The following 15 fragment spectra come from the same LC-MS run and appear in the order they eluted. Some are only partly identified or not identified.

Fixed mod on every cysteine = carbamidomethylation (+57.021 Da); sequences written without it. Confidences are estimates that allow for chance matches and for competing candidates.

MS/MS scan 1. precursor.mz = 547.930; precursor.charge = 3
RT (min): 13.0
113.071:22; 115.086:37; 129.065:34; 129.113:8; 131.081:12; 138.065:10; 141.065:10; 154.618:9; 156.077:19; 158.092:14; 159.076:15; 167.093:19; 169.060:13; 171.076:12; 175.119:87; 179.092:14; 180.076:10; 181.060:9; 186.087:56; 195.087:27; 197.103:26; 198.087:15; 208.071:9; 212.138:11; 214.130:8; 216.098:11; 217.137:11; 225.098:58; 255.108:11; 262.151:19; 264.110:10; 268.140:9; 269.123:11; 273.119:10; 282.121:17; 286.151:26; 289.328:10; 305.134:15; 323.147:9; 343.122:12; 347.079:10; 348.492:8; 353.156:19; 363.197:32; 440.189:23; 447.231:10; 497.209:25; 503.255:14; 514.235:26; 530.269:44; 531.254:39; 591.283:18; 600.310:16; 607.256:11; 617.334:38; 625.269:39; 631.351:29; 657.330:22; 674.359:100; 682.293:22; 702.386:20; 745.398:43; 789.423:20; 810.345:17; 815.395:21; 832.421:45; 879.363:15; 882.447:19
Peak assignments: {"y1": 175.12, "y2": 262.15, "y3": 363.20, "y5": 617.33, "y6": 674.36, "y7": 745.40, "y8": 832.42, "b2": 225.10, "b3": 353.16, "b4": 440.19, "b5": 497.21, "b6": 625.27, "b7": 682.29, "b8": 810.35, "y1-NH3": 158.09, "y4-NH3": 503.26, "y5-NH3": 600.31, "y6-NH3": 657.33, "y8-NH3": 815.40, "b6-H2O": 607.26, "b9-H2O": 879.36, "a2": 197.10, "internal AG": 129.07, "internal SA-CO": 131.08, "internal SA-H2O": 141.07, "internal SA": 159.08, "internal GQ": 186.09, "internal SQ-H2O": 198.09, "internal SQ": 216.10, "internal QSG-H2O": 255.11, "internal QSG": 273.12, "imm(R)": 129.11}
Best candidate: HSQSGQGQSAGPR[+0.9840]TSR (90%)

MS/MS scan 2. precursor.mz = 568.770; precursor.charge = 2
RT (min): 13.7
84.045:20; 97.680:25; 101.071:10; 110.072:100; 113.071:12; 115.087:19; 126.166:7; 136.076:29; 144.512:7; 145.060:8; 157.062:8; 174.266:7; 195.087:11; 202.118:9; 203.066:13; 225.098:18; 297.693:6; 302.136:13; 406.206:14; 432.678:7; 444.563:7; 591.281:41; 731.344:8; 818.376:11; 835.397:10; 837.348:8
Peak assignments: {"y4": 406.21, "y6": 591.28, "y8": 835.40, "b2": 203.07, "b3": 302.14, "b7": 731.34, "b8": 818.38, "imm(Q-NH3)": 84.05, "imm(Q)": 101.07}
Best candidate: SDVSR[+0.9840]GQSGSR (90%)

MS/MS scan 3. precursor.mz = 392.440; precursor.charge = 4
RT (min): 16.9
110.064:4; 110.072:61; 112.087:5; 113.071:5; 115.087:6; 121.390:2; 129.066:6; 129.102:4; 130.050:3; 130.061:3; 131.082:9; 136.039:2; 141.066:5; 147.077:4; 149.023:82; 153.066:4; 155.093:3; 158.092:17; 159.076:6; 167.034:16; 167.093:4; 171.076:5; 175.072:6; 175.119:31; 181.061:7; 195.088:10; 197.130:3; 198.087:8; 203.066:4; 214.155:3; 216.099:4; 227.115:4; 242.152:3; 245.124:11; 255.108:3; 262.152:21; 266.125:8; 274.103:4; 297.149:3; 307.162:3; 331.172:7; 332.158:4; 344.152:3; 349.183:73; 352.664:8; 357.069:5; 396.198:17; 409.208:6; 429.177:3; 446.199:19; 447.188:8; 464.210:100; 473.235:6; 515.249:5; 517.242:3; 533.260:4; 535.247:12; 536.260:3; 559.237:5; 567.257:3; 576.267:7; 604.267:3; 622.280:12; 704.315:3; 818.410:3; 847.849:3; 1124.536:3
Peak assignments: {"y1": 175.12, "y2": 262.15, "y3": 349.18, "y4": 464.21, "y5": 535.25, "y6": 622.28, "b2": 195.09, "b5": 576.27, "b6": 704.32, "b6^2": 352.66, "b7^2": 409.21, "b8^2": 473.24, "y1-NH3": 158.09, "y2-NH3": 245.12, "y3-H2O": 331.17, "y3-NH3": 332.16, "y4-H2O": 446.20, "y4-NH3": 447.19, "y5-H2O": 517.24, "y6-H2O": 604.27, "b5-NH3": 559.24, "b6-NH3^2": 344.15, "a2": 167.09, "internal SA-CO": 131.08, "internal SA-H2O": 141.07, "internal SS-CO": 147.08, "internal SA": 159.08, "internal SS": 175.07, "internal QS-H2O": 198.09, "internal DS": 203.07, "internal QL-CO": 214.16, "internal QS": 216.10, "internal QL": 242.15, "internal HQ": 266.13, "internal SAD": 274.10, "imm(H)": 110.07, "imm(R-NH3)": 112.09}
Best candidate: HGSR[+0.9840]HQLQSADSSR (80%)

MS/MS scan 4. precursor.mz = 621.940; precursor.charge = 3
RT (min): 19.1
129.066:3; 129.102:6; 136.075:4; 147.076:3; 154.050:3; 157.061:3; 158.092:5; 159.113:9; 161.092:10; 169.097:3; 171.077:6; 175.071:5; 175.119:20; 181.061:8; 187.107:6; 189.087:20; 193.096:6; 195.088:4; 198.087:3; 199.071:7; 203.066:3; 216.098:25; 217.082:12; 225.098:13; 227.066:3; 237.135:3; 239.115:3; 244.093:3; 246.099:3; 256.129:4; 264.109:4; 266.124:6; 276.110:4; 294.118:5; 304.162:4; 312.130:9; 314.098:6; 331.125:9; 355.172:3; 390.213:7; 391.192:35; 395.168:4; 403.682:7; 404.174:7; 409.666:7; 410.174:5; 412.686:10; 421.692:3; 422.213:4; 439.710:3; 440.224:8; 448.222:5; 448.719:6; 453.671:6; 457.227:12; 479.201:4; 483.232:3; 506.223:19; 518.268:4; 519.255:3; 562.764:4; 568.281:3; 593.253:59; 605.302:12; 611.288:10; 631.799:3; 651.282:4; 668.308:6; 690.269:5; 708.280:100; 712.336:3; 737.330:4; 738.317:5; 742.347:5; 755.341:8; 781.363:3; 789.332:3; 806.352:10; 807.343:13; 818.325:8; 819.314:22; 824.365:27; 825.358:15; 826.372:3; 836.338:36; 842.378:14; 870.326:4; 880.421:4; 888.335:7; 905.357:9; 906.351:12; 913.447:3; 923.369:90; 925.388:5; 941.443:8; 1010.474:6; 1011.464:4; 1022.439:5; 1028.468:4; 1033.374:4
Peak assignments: {"y1": 175.12, "y2": 304.16, "y3": 391.19, "y4": 506.22, "y5": 593.25, "y6": 708.28, "y7": 836.34, "y8": 923.37, "y9": 1022.44, "b2": 189.09, "b4": 483.23, "b5": 611.29, "b6": 668.31, "b7": 755.34, "b8": 842.38, "b8^2": 421.69, "b9": 941.44, "b10": 1028.47, "y1-NH3": 158.09, "y6-H2O": 690.27, "y7-H2O": 818.33, "y7-NH3": 819.31, "y7-H2O^2": 409.67, "y8-H2O": 905.36, "y8-NH3": 906.35, "y8-NH3^2": 453.67, "b2-H2O": 171.08, "b6-NH3": 651.28, "b7-H2O": 737.33, "b7-NH3": 738.32, "b8-H2O": 824.37, "b8-NH3": 825.36, "b8-H2O^2": 412.69, "b10-H2O": 1010.47, "a2": 161.09, "a9": 913.45, "internal SS-CO": 147.08, "internal SS-H2O": 157.06, "internal SV-CO": 159.11, "internal SV-H2O": 169.10, "internal SS": 175.07, "internal SV": 187.11, "internal SQ-H2O": 198.09, "internal SE-H2O": 199.07, "internal DS": 203.07, "internal SQ": 216.10, "internal SE": 217.08, "internal QD": 244.09, "internal HQ": 266.12, "internal SQD": 331.13}
Best candidate: TSR[+0.9840]HQGSSVSQDSDSER (90%)

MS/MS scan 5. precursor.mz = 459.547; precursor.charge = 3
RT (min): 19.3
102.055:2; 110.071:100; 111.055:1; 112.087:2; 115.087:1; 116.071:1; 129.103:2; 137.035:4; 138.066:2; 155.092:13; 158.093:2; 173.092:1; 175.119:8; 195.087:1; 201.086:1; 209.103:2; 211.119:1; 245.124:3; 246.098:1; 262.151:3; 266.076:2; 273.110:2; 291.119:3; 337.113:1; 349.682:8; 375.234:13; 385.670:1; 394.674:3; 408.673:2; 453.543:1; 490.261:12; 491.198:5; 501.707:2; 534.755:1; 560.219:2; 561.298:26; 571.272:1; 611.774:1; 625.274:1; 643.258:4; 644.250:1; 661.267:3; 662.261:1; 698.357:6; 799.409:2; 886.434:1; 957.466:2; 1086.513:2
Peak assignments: {"y1": 175.12, "y2": 262.15, "y3": 375.23, "y4": 490.26, "y5": 561.30, "y6": 698.36, "y6^2": 349.68, "y7": 799.41, "y8": 886.43, "y9": 957.47, "y10": 1086.51, "b2": 291.12, "b4": 491.20, "b7^2": 408.67, "b9^2": 501.71, "y1-NH3": 158.09, "y2-NH3": 245.12, "y10-H2O^2": 534.76, "y11-NH3^2": 611.77, "b2-H2O": 273.11, "b5-H2O": 560.22, "b6-H2O": 661.27, "p-H2O^3": 453.54, "internal EA-CO": 173.09, "internal EA": 201.09, "internal HA": 209.10, "imm(E)": 102.06, "imm(H)": 110.07, "imm(R-NH3)": 112.09}
Best candidate: HH[+15.9949]EASTHADISR (45%); alternatively H[+15.9949]HEASTHADISR (25%)
Too few site-determining ions to place the modification firmly.

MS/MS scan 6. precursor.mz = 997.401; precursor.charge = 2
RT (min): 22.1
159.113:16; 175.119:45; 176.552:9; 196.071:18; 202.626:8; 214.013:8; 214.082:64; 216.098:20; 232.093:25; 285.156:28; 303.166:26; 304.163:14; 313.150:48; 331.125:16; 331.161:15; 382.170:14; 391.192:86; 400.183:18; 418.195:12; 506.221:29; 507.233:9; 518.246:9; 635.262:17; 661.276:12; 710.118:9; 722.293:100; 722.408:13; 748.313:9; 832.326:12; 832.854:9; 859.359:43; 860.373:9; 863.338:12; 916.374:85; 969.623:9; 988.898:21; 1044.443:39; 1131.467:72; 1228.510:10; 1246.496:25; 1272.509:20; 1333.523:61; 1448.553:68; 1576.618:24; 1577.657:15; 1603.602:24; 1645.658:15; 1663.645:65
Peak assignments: {"y1": 175.12, "y2": 304.16, "y3": 391.19, "y4": 506.22, "y5": 635.26, "y6": 722.29, "y7": 859.36, "y8": 916.37, "y9": 1044.44, "y10": 1131.47, "y11": 1246.50, "y12": 1333.52, "y13": 1448.55, "y14": 1576.62, "y15": 1663.65, "y15^2": 832.33, "b3": 232.09, "b4": 331.16, "b5": 418.20, "b7": 661.28, "b8": 748.31, "b9": 863.34, "b13": 1272.51, "b16": 1603.60, "b3-H2O": 214.08, "b4-H2O": 313.15, "b5-H2O": 400.18, "a4": 303.17, "p-NH3^2": 988.90, "internal SQ": 216.10, "internal SQD": 331.13}
Best candidate: GSSVSQDSDSQGHSEDSER (99%)

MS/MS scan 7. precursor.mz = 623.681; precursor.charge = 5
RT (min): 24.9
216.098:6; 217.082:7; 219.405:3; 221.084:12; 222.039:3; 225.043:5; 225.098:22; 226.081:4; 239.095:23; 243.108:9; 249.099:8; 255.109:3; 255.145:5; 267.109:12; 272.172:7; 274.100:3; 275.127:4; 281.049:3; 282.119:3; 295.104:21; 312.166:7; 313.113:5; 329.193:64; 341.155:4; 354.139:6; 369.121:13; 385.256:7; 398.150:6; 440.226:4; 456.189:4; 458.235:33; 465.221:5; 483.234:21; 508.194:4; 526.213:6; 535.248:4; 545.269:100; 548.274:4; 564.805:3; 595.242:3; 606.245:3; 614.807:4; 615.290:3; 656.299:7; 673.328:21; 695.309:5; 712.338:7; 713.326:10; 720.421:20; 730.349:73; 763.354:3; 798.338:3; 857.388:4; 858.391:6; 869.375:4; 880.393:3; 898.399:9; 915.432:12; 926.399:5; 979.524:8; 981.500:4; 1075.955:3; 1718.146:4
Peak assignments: {"y2": 272.17, "y3": 329.19, "y4": 458.24, "y5": 545.27, "y6": 673.33, "y7": 730.35, "y9": 915.43, "y12^2": 615.29, "y14^2": 712.34, "b2": 225.10, "b3": 282.12, "y2-NH3": 255.15, "y3-NH3": 312.17, "y4-H2O": 440.23, "y6-NH3": 656.30, "y7-NH3": 713.33, "y9-NH3": 898.40, "internal SQ": 216.10, "internal SE": 217.08, "internal GQG": 243.11, "internal HE-H2O": 249.10, "internal HE": 267.11, "internal HH": 275.13}
Best candidate: HSGSRHHEASSRADSSGHSQVGQGQSEGPR selected as M+2 (50%); alternatively HSGSRHHEASSRADSSGHSQ[+0.9840]VGQGQSEGPR selected as M+1 (35%)
The extra dalton could be deamidation or an isotope peak.

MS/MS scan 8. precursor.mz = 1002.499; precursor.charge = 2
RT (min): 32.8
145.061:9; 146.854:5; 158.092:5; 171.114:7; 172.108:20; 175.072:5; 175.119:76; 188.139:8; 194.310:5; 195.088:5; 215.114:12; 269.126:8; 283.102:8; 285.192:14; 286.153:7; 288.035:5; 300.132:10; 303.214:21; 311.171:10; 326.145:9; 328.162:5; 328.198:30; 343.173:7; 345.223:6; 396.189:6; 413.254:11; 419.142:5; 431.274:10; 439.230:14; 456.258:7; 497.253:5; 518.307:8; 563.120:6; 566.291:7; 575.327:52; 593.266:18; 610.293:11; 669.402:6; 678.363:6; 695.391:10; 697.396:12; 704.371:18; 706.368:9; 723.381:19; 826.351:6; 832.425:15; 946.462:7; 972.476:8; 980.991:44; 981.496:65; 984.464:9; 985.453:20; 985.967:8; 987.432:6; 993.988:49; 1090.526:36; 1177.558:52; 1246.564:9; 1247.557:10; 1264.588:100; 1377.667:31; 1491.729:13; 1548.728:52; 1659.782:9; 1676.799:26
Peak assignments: {"y1": 175.12, "y2": 303.21, "y3": 431.27, "y4": 518.31, "y5": 575.33, "y6": 704.37, "y7": 832.43, "y8": 946.46, "y10": 1090.53, "y11": 1177.56, "y12": 1264.59, "y13": 1377.67, "y14": 1491.73, "y15": 1548.73, "b2": 171.11, "b4": 456.26, "y1-NH3": 158.09, "y12-H2O": 1246.56, "y12-NH3": 1247.56, "y16-H2O": 1659.78, "b4-NH3": 439.23, "b6-NH3": 610.29, "b7-NH3": 723.38, "b10-NH3": 984.46, "p-NH3^2": 993.99, "internal SG": 145.06, "internal SS": 175.07, "internal RQ[+0.9840]": 286.15, "internal GNQ": 300.13, "internal GRQ[+0.9840]": 343.17}
Best candidate: LGRQ[+0.9840]GNLSSSGNQEGSQKR (90%)

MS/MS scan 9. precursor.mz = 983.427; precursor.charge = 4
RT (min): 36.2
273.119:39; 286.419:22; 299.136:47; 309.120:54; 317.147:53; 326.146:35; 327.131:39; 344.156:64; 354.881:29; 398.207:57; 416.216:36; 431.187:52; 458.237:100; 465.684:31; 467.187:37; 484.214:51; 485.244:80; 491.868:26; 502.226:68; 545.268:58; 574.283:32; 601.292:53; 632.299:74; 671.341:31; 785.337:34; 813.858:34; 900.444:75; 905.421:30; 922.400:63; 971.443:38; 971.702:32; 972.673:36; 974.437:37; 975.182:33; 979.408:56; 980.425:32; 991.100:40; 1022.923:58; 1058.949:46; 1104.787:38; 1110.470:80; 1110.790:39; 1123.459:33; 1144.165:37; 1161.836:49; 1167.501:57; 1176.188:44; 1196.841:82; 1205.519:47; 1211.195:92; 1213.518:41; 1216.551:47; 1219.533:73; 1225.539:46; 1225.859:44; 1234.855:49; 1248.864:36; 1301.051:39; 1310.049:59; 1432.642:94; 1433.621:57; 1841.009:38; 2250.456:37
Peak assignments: {"y4": 398.21, "y5": 485.24, "y7": 671.34, "y9": 900.44, "y12": 1216.55, "y14": 1432.64, "y15^2": 785.34, "y16^2": 813.86, "y19^2": 979.41, "y20^2": 1022.92, "y27^2": 1310.05, "b4": 344.16, "b5": 431.19, "b6": 502.23, "b7": 601.29, "y27-H2O^2": 1301.05, "b4-H2O": 326.15, "b4-NH3": 327.13, "b6-H2O": 484.21, "internal GSQ": 273.12, "internal TQS-H2O": 299.14, "internal TQS": 317.15, "internal VSDR": 458.24}
Best candidate: GQASSAVSDRGHRGSSGSQASDSEGHSENSDTQSVSGHGK selected as M+3 (45%); alternatively GQASSAVSDRGHRGSSGSQ[+0.9840]ASDSEGHSENSDTQSVSGHGK selected as M+2 (40%)
The extra dalton could be deamidation or an isotope peak.

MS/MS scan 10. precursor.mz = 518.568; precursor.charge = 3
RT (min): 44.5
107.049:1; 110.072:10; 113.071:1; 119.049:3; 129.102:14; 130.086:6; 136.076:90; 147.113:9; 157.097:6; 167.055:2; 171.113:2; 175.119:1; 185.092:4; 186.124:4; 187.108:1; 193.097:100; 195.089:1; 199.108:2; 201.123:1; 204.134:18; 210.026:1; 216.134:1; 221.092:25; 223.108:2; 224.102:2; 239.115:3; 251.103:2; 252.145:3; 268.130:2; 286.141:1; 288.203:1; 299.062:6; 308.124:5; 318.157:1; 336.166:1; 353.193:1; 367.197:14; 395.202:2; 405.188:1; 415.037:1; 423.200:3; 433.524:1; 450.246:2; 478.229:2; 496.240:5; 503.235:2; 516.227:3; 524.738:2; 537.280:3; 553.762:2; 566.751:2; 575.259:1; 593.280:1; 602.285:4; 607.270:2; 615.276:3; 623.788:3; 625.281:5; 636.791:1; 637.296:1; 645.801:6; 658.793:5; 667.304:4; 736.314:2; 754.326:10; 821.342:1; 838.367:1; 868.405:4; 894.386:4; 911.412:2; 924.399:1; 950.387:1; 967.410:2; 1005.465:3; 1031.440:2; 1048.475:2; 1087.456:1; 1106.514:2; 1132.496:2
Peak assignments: {"y1": 147.11, "y2": 204.13, "y3": 367.20, "y4": 496.24, "y5": 625.28, "y6": 754.33, "y7": 911.41, "y8": 1048.48, "y8^2": 524.74, "y9^2": 575.26, "y10^2": 623.79, "y11^2": 667.30, "b2": 221.09, "b3": 308.12, "y1-H2O": 129.10, "y1-NH3": 130.09, "y2-H2O": 186.12, "y2-NH3": 187.11, "y4-H2O": 478.23, "y5-H2O": 607.27, "y6-H2O": 736.31, "y7-NH3": 894.39, "y8-NH3": 1031.44, "y8-NH3^2": 516.23, "y9-NH3": 1132.50, "y9-NH3^2": 566.75, "y10-NH3^2": 615.28, "y11-NH3^2": 658.79, "a2": 193.10, "internal SP-CO": 157.10, "internal PT-CO": 171.11, "internal SP": 185.09, "internal PT": 199.11, "internal YS-CO": 223.11, "internal TH": 239.12, "internal YS": 251.10, "internal SPT-H2O": 268.13, "internal SPT": 286.14, "internal PTH-H2O": 318.16, "internal PTH": 336.17, "internal SPTH": 423.20, "imm(H)": 110.07, "imm(Y)": 136.08}
Best candidate: GYSPTHR[+0.9840]EEEYGK (90%)

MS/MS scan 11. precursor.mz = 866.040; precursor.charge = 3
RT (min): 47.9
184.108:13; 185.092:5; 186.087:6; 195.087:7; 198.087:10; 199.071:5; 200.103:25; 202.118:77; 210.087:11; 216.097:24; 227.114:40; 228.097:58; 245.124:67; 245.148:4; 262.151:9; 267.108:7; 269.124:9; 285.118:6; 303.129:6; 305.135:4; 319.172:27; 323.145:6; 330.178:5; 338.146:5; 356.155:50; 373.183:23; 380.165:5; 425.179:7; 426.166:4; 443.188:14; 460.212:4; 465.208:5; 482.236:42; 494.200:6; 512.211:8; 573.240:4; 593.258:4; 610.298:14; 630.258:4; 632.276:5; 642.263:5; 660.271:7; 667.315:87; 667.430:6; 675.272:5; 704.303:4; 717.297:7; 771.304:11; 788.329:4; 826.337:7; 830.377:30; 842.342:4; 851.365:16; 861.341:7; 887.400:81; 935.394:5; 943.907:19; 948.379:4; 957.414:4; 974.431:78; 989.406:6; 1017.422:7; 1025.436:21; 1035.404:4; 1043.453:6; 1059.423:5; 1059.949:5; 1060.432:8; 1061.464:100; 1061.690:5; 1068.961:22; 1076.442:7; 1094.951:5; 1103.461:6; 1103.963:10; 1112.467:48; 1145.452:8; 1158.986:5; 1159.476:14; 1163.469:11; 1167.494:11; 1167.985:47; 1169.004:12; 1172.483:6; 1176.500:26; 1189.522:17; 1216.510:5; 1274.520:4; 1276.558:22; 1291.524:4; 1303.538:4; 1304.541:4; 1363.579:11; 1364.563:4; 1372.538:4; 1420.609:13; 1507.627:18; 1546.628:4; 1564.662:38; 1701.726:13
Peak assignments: {"y2": 262.15, "y3": 319.17, "y4": 482.24, "y5": 610.30, "y6": 667.32, "y7": 830.38, "y8": 887.40, "y9": 974.43, "y10": 1061.46, "y11": 1189.52, "y12": 1276.56, "y13": 1363.58, "y14": 1420.61, "y15": 1507.63, "y16": 1564.66, "y17": 1701.73, "y17^2": 851.37, "y19^2": 943.91, "y20^2": 1025.44, "y21^2": 1068.96, "y22^2": 1112.47, "b2": 245.12, "b3": 373.18, "b4": 460.21, "b11": 1176.50, "b14^2": 704.30, "b23^2": 1167.99, "y4-NH3": 465.21, "y9-NH3": 957.41, "y10-H2O": 1043.45, "y19-NH3^2": 935.39, "y21-H2O^2": 1059.95, "y21-NH3^2": 1060.43, "y22-H2O^2": 1103.46, "y22-NH3^2": 1103.96, "y23-H2O^2": 1167.49, "b2-H2O": 227.11, "b2-NH3": 228.10, "b3-NH3": 356.16, "b4-NH3": 443.19, "b11-NH3": 1159.48, "b13-NH3": 1303.54, "b23-H2O^2": 1158.99, "internal GQ": 186.09, "internal HG": 195.09, "internal QS-H2O": 198.09, "internal QS": 216.10, "internal QSS-H2O": 285.12, "internal QSS": 303.13, "internal GQH": 323.15, "internal GQHG": 380.17, "internal YGQY": 512.21, "b13-NH3 M+1": 1304.54}
Best candidate: SR[+0.9840]QSSYGQHGSGSSQSSGYGQYGSR (90%)

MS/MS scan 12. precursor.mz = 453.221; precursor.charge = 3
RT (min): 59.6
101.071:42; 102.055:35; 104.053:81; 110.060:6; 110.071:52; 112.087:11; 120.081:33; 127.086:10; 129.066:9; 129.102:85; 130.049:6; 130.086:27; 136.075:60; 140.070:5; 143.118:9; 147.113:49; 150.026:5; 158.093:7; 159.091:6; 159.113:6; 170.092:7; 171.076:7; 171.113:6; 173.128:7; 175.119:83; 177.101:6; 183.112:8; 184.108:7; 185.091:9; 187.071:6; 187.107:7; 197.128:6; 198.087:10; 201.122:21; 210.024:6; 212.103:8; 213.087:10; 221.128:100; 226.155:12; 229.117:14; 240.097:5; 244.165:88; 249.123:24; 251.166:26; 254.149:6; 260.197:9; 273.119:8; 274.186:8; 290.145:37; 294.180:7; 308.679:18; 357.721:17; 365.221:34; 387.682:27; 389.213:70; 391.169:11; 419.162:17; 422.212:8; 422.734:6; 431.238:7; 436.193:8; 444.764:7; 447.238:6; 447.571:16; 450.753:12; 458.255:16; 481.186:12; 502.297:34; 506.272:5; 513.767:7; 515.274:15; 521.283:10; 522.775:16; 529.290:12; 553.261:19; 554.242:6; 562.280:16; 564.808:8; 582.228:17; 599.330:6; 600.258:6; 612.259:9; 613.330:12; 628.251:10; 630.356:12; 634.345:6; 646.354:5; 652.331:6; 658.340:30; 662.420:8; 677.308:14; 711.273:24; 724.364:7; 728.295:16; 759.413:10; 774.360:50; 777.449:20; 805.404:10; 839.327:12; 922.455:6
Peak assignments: {"y1": 175.12, "y2": 290.15, "y3": 389.21, "y4": 502.30, "y5": 630.36, "y7": 922.46, "b2": 212.10, "b4": 436.19, "b6": 728.30, "y1-NH3": 158.09, "y2-NH3": 273.12, "y5-NH3": 613.33, "b4-NH3": 419.16, "b5-NH3": 582.23, "b6-NH3": 711.27, "b7-NH3": 839.33, "a1": 127.09, "a2": 184.11, "imm(Q)": 101.07, "imm(E)": 102.06, "imm(H)": 110.07, "imm(R-NH3)": 112.09, "imm(Y)": 136.08}
Best candidate: [+26.0157]-QGSHYEQLVDR (70%)

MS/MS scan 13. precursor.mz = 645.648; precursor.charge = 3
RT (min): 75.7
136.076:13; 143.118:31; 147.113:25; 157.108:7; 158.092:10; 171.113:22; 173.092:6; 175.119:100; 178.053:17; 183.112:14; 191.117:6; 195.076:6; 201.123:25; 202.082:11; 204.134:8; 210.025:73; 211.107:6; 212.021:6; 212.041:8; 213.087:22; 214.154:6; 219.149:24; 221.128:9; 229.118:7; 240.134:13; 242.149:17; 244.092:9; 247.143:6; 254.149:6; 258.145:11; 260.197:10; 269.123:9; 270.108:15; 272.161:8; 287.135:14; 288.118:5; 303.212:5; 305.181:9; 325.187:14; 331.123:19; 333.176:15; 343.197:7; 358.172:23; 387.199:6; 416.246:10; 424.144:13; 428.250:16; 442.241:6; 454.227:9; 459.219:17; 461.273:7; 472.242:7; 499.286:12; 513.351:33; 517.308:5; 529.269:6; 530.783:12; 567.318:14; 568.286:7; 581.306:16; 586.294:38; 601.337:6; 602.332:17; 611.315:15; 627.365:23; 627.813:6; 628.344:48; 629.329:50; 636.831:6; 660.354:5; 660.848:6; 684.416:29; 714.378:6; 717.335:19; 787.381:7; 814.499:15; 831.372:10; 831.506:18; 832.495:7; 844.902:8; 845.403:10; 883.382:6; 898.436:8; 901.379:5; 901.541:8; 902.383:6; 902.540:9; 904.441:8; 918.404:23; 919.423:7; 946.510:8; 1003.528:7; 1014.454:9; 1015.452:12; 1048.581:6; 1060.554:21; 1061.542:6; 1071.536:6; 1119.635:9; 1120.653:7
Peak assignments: {"y1": 147.11, "y2": 204.13, "y3": 305.18, "y4": 442.24, "y5": 529.27, "y6": 586.29, "y7": 717.34, "y8": 831.37, "y9": 918.40, "b2": 229.12, "b8": 904.44, "y6-H2O": 568.29, "y9-NH3": 901.38, "y10-NH3": 1014.45, "y16-H2O^2": 844.90, "y16-NH3^2": 845.40, "b2-H2O": 211.11, "b5-H2O": 567.32, "b6-H2O": 714.38, "a2": 201.12, "y9-NH3 M+1": 902.38}
Best candidate: EVEKVFN[+0.9840]GLSNMGSHTGK (90%)

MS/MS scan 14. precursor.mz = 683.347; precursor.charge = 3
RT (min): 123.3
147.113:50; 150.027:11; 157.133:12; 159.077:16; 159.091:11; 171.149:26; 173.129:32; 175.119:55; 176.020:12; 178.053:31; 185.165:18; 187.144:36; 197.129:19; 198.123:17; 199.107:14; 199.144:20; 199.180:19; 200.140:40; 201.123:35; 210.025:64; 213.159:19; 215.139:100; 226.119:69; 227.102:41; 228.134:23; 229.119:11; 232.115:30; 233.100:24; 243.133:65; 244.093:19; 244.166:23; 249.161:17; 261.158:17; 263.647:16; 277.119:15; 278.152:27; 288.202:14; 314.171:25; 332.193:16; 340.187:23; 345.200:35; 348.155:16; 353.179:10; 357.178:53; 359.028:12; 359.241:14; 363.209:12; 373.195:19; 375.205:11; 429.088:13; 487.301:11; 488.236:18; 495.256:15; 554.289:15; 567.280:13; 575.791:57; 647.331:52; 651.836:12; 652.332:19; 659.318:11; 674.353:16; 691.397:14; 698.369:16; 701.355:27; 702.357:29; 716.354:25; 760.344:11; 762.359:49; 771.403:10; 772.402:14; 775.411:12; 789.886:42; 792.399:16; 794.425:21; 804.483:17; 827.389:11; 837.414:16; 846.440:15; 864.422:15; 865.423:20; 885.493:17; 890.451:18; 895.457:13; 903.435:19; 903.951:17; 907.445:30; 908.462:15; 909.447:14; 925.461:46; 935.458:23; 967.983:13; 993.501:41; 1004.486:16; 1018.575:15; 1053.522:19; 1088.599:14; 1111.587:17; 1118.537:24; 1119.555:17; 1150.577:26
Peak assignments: {"y1": 175.12, "y2": 288.20, "y3": 359.24, "y4": 487.30, "y5": 647.33, "y6": 762.36, "y7": 890.45, "y8": 1004.49, "y9": 1118.54, "y11^2": 651.84, "y12^2": 716.35, "y13^2": 789.89, "y14^2": 846.44, "y15^2": 903.44, "y16^2": 967.98, "b2": 243.13, "b3": 357.18, "b12^2": 701.36, "y14-H2O^2": 837.41, "a2": 215.14, "internal EAL": 314.17, "internal FEA": 348.16, "internal NLF": 375.21}
Best candidate: LENLFEALNNKN[+0.9840]CQALR (99%)

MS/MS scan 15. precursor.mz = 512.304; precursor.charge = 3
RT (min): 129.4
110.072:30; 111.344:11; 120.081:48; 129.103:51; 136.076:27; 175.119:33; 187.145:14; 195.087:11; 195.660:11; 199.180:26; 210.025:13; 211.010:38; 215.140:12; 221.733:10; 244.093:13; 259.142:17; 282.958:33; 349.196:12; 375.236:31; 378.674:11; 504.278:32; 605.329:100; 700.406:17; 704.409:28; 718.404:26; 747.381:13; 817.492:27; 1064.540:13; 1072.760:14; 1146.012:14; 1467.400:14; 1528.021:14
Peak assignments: nothing assigned
Best candidate: no peptide assigned

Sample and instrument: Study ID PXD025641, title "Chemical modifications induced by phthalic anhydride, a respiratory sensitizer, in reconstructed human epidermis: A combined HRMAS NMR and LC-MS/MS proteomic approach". Sampled organism(s): Homo sapiens. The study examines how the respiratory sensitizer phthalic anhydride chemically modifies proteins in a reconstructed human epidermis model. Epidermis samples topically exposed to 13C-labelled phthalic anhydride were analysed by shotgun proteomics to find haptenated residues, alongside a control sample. Conditions of this sample: material: reconstructed human epidermis; treatment: phthalic anhydride (13C). The digest was prepared with trypsin. MS instrument: Q Exactive HF.